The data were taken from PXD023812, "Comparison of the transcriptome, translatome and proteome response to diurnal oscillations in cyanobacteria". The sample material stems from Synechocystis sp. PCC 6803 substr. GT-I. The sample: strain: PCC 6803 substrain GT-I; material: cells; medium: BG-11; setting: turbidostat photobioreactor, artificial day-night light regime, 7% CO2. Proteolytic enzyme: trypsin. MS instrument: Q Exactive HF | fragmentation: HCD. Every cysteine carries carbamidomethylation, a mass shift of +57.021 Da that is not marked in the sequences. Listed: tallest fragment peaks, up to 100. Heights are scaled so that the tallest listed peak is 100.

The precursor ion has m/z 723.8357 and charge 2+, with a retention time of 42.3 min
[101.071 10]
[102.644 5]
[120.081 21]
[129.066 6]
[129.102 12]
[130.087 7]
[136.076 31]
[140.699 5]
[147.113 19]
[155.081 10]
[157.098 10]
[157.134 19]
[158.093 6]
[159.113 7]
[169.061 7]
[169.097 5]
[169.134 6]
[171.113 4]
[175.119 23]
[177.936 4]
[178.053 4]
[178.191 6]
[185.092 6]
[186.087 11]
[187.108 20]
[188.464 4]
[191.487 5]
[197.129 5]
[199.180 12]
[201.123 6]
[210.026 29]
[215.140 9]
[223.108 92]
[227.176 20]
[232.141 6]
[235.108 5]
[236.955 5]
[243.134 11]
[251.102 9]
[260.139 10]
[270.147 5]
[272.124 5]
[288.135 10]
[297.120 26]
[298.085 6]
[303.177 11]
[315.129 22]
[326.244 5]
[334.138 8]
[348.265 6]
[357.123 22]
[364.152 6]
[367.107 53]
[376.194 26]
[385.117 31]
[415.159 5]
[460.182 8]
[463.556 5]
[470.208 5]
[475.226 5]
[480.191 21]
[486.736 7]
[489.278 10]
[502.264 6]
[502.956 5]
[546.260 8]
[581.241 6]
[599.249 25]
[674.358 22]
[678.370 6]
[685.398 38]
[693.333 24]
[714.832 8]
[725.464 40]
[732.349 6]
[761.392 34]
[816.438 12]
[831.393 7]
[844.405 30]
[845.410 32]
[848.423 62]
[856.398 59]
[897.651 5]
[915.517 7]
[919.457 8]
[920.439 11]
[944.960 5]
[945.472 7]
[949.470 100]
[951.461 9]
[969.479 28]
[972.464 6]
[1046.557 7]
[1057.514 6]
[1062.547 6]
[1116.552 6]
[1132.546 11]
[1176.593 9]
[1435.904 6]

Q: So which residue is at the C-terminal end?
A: R (arginine).

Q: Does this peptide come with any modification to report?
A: Negative.

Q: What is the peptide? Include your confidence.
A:
- EGQYLYFAGDGAR (near certain)

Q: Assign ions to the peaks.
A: y1 (175.12), y3 (303.18), y5 (475.23), y6 (546.26), y7 (693.33), y8 (856.40), y9 (969.48), y10 (1132.55), b3 (315.13), y1-NH3 (158.09), y9-H2O (951.46), b2-H2O (169.06), b3-H2O (297.12), b4-H2O (460.18), precursor-H2O^2 (714.83), Imm-Q (101.07), Imm-F (120.08), Imm-Y (136.08)